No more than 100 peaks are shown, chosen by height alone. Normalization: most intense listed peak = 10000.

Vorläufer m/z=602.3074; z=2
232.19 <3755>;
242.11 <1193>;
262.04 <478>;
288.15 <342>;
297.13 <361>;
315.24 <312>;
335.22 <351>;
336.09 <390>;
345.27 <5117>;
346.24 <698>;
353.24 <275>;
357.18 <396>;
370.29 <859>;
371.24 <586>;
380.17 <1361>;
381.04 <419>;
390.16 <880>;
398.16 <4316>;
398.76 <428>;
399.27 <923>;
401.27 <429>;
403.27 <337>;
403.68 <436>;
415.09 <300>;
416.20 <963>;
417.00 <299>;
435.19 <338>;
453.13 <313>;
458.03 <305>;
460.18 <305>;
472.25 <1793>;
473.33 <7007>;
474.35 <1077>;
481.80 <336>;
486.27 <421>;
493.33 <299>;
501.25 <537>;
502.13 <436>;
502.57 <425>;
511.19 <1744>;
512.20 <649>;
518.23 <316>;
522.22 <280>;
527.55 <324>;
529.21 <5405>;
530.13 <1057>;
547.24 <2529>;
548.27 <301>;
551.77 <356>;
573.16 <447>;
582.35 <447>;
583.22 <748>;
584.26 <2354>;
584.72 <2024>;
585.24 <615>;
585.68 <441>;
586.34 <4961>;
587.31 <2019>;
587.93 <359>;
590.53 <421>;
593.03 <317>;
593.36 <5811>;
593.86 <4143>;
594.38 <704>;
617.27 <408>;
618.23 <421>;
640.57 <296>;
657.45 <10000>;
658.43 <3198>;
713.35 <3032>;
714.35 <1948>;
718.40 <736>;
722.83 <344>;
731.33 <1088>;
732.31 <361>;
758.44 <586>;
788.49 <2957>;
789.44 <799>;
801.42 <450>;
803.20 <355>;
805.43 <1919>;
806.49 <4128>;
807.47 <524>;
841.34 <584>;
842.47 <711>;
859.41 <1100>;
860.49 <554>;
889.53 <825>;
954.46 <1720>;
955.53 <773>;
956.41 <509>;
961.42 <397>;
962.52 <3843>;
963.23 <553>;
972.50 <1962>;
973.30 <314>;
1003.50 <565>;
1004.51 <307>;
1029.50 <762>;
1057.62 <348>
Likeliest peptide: EANTMALQLGR
Estimated probability: 0.99
Close rivals: -
Chemical formula: C49H86N16O17S
Calculated mass: 1202.6078 Da
Explained intensity: 60%
Bonds covered: 9 of 10
Taxon: Prymnesium parvum
Measured neutral mass: 1202.600 Da
Stretches of unproven order: E1-A2
Ions assigned:
| m/z | ion |
|---|---|
| 232.19 | y2 |
| 297.13 | b3-H2O |
| 315.24 | b3 |
| 345.27 | y3 |
| 398.16 | b4-H2O |
| 416.20 | b4 |
| 417.00 | b4 13C |
| 473.33 | y4 |
| 474.35 | y4 13C |
| 529.21 | b5-H2O |
| 530.13 | b5-H2O 13C |
| 547.24 | b5 |
| 548.27 | b5 13C |
| 586.34 | y5 |
| 587.31 | y5 13C |
| 593.36 | prec-H2O²⁺ |
| 618.23 | b6 |
| 657.45 | y6 |
| 658.43 | y6 13C |
| 713.35 | b7-H2O |
| 731.33 | b7 |
| 732.31 | b7 13C |
| 788.49 | y7 |
| 789.44 | y7 13C |
| 841.34 | b8-H2O |
| 842.47 | b8-NH3 |
| 859.41 | b8 |
| 860.49 | b8 13C |
| 889.53 | y8 |
| 954.46 | b9-H2O |
| 972.50 | b9 |
| 1003.50 | y9 |
| 1004.51 | y9 13C |
| 1029.50 | b10 |
| 1057.62 | y10-NH3 |

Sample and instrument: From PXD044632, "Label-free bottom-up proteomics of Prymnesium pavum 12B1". Organism: Prymnesium parvum. Recorded for this sample: strain: 12B1; material: lyophilized cell pellet; extract: tryptic peptides (urea/SDS lysate). The enzyme used for digestion was trypsin. Which instrument and fragmentation? Orbitrap Fusion and CID. Fragment m/z values are accurate only to about 0.5.